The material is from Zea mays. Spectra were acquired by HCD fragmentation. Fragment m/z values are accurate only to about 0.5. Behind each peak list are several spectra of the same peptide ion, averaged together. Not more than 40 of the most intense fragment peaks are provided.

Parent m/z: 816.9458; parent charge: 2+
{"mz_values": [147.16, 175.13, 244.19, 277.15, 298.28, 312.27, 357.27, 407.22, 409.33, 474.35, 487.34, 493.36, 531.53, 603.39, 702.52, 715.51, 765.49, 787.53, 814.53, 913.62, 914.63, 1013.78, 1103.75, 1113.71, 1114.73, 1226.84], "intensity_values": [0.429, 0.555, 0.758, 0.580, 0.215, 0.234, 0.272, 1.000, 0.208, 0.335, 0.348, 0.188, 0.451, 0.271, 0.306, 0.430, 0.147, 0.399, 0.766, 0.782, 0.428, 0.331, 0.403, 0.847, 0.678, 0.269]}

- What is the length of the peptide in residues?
  15 residues in total.

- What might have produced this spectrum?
  - YGADITVVVIDDKPK (confidence 0.99)

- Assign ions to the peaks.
  147.16 -> y1, 244.19 -> y2, 407.22 -> b4, 487.34 -> y4, 603.39 -> b6-H2O, 715.51 -> y6, 814.53 -> y7, 913.62 -> y8, 914.63 -> y8 iso1, 1113.71 -> y10, 1114.73 -> y10 iso1, 1226.84 -> y11

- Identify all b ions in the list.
  b4.

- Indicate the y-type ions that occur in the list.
  y1, y2, y4, y6, y7, y8, y10 and y11.

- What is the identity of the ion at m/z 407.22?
  The ion b4 gives the peak at m/z 407.22; it corresponds to the first 4 residues (YGAD), charge 1+.